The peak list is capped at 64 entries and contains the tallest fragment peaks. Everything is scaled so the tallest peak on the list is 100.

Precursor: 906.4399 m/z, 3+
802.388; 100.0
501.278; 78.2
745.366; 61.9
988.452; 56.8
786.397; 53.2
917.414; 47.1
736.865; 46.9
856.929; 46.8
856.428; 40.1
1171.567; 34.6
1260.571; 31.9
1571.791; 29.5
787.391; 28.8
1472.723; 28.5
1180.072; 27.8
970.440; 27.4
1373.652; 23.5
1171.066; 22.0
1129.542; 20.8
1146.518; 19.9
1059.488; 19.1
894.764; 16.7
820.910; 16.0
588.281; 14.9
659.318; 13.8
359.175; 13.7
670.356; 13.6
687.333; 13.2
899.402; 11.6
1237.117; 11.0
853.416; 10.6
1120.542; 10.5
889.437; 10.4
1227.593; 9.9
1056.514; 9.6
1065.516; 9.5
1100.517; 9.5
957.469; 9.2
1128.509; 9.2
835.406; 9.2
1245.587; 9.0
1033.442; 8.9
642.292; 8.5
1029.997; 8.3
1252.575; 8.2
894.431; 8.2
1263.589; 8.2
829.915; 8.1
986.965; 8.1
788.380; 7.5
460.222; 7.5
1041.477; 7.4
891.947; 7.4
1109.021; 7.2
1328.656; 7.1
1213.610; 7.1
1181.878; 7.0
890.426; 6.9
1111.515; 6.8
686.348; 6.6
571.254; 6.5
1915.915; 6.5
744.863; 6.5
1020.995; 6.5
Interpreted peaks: y4 = 501.28, y6 = 745.37, y7 = 802.39, y8 = 917.41, y9 = 988.45, y10 = 1059.49, y11 = 1146.52, y12 = 1245.59, y20(2+) = 1030.00, y21(2+) = 1065.52, y23(2+) = 1129.54, y24(2+) = 1180.07, b3 = 359.18, b4 = 460.22, b6 = 588.28, b7 = 659.32, b10 = 1033.44, b13 = 1260.57, b14 = 1373.65, b15 = 1472.72, b16 = 1571.79, b20 = 1915.92, y8-64 = 853.42, y8-18 = 899.40, y9-18 = 970.44, y10-18 = 1041.48, y11-18 = 1128.51, y20-18(2+) = 1021.00, y21-18(2+) = 1056.51, y23-18(2+) = 1120.54, y24-18(2+) = 1171.07, y24-17(2+) = 1171.57, b6-17 = 571.25, b7-17 = 642.29
Proposed peptide: NMITGAAQMDGGILVVSAADGPM(+15.99)PQTR
Posterior probability: 0.99
Competing matches: nothing close
Mods: oxidation on M23
Calculated mass: 2716.2983 Da
Precursor mass error: -0.1 ppm
Backbone bonds with an ion: 15 of 26
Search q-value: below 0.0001
Protein match: Elongation factor Tu (tuf, P64028)
Residues: 91-117
Species: Staphylococcus aureus
Neutral mass: 2716.298 Da

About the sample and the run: Species: Staphylococcus aureus. Sample details: strain: USA300 JE2; material: cells; medium: tryptic soy agar with 100 mM MgCl2; time: 24 h growth; extract: streptavidin enrichment of probe-labelled proteins. The digesting enzyme was trypsin. The peptide ions were fragmented by CID; the mass spectrometer was LTQ Orbitrap.